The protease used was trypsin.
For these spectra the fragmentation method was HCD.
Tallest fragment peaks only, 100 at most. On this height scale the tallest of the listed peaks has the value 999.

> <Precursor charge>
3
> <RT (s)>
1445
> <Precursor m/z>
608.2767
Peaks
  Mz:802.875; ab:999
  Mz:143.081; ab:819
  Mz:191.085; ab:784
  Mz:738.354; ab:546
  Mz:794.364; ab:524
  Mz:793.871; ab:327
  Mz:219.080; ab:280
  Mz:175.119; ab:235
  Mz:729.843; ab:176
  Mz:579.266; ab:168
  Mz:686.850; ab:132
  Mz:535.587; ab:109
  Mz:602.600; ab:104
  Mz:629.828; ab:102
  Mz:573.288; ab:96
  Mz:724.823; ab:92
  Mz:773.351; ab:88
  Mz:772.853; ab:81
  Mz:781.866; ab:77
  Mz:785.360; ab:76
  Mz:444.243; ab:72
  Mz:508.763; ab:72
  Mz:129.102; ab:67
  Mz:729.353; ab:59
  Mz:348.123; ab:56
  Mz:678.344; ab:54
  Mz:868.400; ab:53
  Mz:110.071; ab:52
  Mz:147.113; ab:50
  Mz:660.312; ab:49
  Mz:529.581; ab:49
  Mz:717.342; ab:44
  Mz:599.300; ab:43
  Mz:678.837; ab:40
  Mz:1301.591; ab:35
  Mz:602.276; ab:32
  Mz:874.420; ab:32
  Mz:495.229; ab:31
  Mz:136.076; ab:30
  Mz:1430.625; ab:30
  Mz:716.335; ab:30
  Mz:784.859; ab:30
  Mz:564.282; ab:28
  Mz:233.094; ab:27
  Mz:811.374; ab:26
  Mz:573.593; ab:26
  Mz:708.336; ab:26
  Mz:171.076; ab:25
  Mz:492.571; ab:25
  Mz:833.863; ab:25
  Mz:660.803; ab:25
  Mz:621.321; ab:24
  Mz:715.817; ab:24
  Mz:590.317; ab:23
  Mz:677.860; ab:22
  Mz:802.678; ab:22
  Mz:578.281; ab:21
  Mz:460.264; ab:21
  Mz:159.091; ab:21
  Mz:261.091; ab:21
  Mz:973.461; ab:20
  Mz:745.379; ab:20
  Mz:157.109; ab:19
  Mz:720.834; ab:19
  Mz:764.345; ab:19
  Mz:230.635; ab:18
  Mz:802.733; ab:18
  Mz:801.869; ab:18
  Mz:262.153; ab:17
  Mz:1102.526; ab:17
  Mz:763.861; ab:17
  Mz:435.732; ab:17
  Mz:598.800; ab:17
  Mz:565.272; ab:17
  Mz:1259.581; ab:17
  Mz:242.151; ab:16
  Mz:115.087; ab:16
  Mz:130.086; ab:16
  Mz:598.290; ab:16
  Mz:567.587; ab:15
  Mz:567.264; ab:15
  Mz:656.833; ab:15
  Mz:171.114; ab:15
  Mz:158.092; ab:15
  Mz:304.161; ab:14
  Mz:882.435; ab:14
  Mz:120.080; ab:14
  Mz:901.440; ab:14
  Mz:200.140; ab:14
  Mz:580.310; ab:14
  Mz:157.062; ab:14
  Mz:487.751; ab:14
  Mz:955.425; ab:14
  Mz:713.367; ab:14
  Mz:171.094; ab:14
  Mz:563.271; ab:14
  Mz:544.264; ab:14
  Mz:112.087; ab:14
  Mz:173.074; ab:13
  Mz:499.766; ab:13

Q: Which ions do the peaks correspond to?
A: 175.119 (y1 +R), 304.161 (y2 +E), 460.264 (y3 +R), 230.635 (y3^2), 444.243 (y7^2), 508.763 (y8^2 +E), 573.288 (y9^2 +E), 629.828 (y10^2 +L), 686.850 (y11^2 +N), 738.354 (y12^2 +C), 492.571 (y12^3), 802.875 (y13^2 +E), 535.587 (y13^3), 868.400 (y14^2 +M), 579.266 (y14^3), 219.080 (b2 +SM), 348.123 (b3 +E), 157.109 (y1-18), 158.092 (y1-17), 435.732 (y7-17^2), 564.282 (y9-18^2), 621.321 (y10-17^2), 729.353 (y12-18^2), 729.843 (y12-17^2), 793.871 (y13-18^2), 794.364 (y13-17^2), 191.085 (a2), 602.276 (prec-18^3), 602.600 (prec-17^3), 233.094 (ME-28 internal), 261.091 (ME internal), 112.087 (immonium R-17)

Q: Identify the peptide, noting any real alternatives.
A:
* SMECNLEEARAERER, secure, 99%